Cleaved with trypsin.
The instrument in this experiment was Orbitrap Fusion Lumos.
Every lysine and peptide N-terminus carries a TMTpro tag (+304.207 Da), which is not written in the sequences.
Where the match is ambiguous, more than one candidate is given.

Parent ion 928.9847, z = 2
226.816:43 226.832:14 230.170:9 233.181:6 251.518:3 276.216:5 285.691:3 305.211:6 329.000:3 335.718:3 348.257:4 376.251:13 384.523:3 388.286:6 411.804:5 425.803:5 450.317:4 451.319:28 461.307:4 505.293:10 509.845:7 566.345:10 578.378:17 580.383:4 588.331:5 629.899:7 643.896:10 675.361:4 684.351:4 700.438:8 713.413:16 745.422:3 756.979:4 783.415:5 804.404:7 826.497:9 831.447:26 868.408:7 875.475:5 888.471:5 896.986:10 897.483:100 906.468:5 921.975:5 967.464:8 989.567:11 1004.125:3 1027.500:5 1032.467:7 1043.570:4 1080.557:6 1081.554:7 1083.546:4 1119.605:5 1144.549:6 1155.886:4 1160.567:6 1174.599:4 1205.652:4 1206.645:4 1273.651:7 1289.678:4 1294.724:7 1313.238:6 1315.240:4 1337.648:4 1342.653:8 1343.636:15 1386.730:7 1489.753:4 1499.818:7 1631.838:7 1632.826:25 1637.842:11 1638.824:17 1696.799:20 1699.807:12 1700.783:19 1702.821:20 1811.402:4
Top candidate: AEM[Oxidation]SEYLFDK
Reliability: 99%
Modified residues: oxidation on M3
Theoretical neutral mass: 1855.9523 Da
Precursor mass error: +1.4 ppm
Cleavages seen: 7 of 9
Neutral mass: 1855.955 Da
Assigned peaks: 305.21 whole tag, 348.26 a1, 376.25 b1, 451.32 y1, 505.29 b2, 566.35 y2, 588.33 b3-CH4SO, 675.36 b4-CH4SO, 713.41 y3, 804.40 b5-CH4SO, 826.50 y4, 868.41 b5, 896.99 precursor-CH4SO²⁺, 967.46 b6-CH4SO, 989.57 y5, 1080.56 b7-CH4SO, 1081.55 b7-CH4SO iso1, 1144.55 b7, 1342.65 b9-CH4SO